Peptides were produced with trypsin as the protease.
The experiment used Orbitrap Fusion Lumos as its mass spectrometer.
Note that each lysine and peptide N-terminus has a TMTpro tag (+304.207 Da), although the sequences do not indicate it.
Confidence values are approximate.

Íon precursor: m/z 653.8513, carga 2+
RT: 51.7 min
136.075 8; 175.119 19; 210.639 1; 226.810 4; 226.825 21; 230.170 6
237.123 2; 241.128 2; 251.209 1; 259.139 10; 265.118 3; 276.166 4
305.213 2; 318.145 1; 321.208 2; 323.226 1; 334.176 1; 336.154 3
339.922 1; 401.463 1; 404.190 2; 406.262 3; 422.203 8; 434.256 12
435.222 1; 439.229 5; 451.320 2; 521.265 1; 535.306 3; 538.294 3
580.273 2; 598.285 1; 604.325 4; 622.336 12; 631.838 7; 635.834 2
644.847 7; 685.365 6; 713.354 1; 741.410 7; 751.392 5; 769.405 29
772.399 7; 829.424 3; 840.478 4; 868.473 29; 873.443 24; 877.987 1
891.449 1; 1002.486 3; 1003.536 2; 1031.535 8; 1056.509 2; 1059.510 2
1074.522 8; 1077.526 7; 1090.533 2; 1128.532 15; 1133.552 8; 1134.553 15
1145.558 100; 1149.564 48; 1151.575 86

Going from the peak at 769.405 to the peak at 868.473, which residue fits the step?
Delta = 99.068; match: valine (V) (residue mass 99.068).

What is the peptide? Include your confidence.
  ETSFVYTR: 0.99

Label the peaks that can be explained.
175.119 (y1), 276.166 (y2), 439.229 (y3), 538.294 (y4), 685.365 (y5), 772.399 (y6), 873.443 (y7), 434.256 (b1), 535.306 (b2), 622.336 (b3), 769.405 (b4), 868.473 (b5), 1031.535 (b6), 259.139 (y2-NH3), 422.203 (y3-NH3), 604.325 (b3-H2O), 751.392 (b4-H2O), 406.262 (a1), 741.410 (a4), 840.478 (a5), 1003.536 (a6), 644.847 (parent-H2O++), 318.145 (int. TSF-H2O), 334.176 (int. SFV), 336.154 (int. TSF), 435.222 (int. TSFV), 136.075 (Y immonium), 305.213 (intact tag)